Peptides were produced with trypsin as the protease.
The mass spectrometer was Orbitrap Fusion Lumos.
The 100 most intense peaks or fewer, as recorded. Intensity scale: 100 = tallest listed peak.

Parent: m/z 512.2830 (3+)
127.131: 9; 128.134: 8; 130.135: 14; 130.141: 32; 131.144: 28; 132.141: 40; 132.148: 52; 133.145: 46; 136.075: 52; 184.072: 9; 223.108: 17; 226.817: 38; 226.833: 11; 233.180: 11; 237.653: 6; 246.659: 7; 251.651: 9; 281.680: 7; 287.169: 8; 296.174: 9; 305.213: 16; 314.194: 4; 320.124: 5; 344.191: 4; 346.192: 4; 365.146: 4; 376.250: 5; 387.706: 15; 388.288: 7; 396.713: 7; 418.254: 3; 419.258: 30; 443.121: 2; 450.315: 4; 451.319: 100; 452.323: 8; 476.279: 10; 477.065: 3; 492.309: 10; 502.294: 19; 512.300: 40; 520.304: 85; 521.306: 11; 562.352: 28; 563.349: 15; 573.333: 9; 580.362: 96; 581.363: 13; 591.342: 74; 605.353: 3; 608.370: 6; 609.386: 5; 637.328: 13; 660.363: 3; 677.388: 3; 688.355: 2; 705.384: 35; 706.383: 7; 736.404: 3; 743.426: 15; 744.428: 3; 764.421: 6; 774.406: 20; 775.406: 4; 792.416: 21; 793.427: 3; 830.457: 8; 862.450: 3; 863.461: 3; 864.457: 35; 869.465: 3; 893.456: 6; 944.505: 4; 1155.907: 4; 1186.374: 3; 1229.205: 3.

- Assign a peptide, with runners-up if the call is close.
  (tmtpro)-NTANSYEK(tmtpro)
Match probability: 99%

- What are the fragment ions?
  451.319 → y(1) +K(tmtpro)
580.362 → y(2) +E
743.426 → y(3) +Y
830.457 → y(4) +S
944.505 → y(5) +N
419.258 → b(1) +(tmtpro)-N
520.304 → b(2) +T
591.342 → b(3) +A
705.384 → b(4) +N
792.416 → b(5) +S
562.352 → y(2)-H2O
281.680 → y(2)-H2O 2+
502.294 → b(2)-H2O
573.333 → b(3)-H2O
688.355 → b(4)-NH3
774.406 → b(5)-H2O
492.309 → a(2)
677.388 → a(4)
764.421 → a(5)
365.146 → int(NSY)
136.075 → Y immonium
305.213 → tag ion
127.131 → reporter ion
128.134 → reporter ion
130.135 → reporter ion
130.141 → reporter ion
131.144 → reporter ion
132.141 → reporter ion
132.148 → reporter ion
133.145 → reporter ion
452.323 → y(1) isotope
521.306 → b(2) isotope
581.363 → y(2) isotope
706.383 → b(4) isotope
744.428 → y(3) isotope
775.406 → b(5)-H2O isotope